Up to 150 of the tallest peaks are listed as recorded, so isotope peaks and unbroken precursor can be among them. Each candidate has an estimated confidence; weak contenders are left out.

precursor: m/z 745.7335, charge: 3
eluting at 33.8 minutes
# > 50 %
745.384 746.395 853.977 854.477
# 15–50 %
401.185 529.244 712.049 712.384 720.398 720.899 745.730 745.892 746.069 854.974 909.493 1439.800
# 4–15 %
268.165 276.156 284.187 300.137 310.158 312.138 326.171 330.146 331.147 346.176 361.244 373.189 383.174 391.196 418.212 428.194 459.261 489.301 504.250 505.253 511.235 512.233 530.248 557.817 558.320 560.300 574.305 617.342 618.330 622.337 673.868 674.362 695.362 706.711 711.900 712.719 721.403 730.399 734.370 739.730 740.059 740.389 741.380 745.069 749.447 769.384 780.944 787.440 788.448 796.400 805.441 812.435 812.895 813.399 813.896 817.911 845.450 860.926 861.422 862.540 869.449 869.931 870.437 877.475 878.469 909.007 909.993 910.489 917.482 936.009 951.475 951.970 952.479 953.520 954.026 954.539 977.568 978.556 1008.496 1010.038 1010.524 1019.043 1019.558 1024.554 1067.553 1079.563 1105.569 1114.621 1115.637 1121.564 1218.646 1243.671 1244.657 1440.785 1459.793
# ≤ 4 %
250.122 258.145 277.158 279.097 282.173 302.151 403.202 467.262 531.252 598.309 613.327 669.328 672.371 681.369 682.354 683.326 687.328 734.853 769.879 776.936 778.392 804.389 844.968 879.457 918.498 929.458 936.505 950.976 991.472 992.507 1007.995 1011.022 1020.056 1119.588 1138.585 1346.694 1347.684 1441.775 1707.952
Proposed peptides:
* TPMAQPGLPVEHDLFIQLTK	confident
Elemental formula: C102H163N25O29S
Theoretical neutral mass: 2234.1769 Da
Matched intensity: 59%
Cleavages seen: 15 of 19
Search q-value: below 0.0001
Species: Myxococcus xanthus
Measured neutral mass: 2234.179 Da
Residues whose order the peaks leave open: P9-V10, F15-I16, L18-K20
Assigned peaks:
  361.244 y3
  489.301 y4
  749.447 y6
  862.540 y7
  977.568 y8
  1114.621 y9
  557.817 y9^2
  1243.671 y10
  622.337 y10^2
  1439.800 y12
  720.398 y12^2
  776.936 y13^2
  805.441 y14^2
  853.977 y15^2
  953.520 y17^2
  1019.043 y18^2
  1067.553 y19^2
  712.049 y19^3
  330.146 b3
  401.185 b4
  529.244 b5
  683.326 b7
  796.400 b8
  992.507 b10
  1121.564 b11
  687.328 b13^2
  613.327 y10-18^2
  844.968 y15-18^2
  845.450 y15-17^2
  909.007 y16-18^2
  909.493 y16-17^2
  1010.038 y18-18^2
  1010.524 y18-17^2
  312.138 b3-18
  383.174 b4-18
  511.235 b5-18
  778.392 b8-18
  734.853 b14-18^2
  929.458 b17-17^2
  302.151 a3
  373.189 a4
  739.730 precursor-18^3
  740.059 precursor-17^3
  745.730 precursor^3
  268.165 int. PGL
  300.137 int. PMA
  326.171 int. PVE
  428.194 int. PMAQ
  530.248 b5 isotope
  558.320 y9^2 isotope
  712.384 y19^3 isotope
  712.719 y19^3 2nd isotope
  720.899 y12^2 isotope
  721.403 y12^2 2nd isotope
  740.389 precursor-17^3 isotope
  746.069 precursor^3 isotope
  854.477 y15^2 isotope
  854.974 y15^2 2nd isotope
  909.993 y16-17^2 isotope
  910.489 y16-17^2 2nd isotope
  954.026 y17^2 isotope
  1011.022 y18-17^2 isotope

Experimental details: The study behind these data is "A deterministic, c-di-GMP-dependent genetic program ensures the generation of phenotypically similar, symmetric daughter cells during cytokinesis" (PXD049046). The sample was taken from Myxococcus xanthus. The sample: material: cells; treatment: biotin 100 µM and cephalexin 35 µg/ml; time: 4 h; medium: 1% CTT liquid medium; extract: streptavidin enrichment of biotinylated proteins, on-bead tryptic digest. Digestion enzyme: trypsin. Mass spectrometer Orbitrap Exploris 480, fragmentation HCD.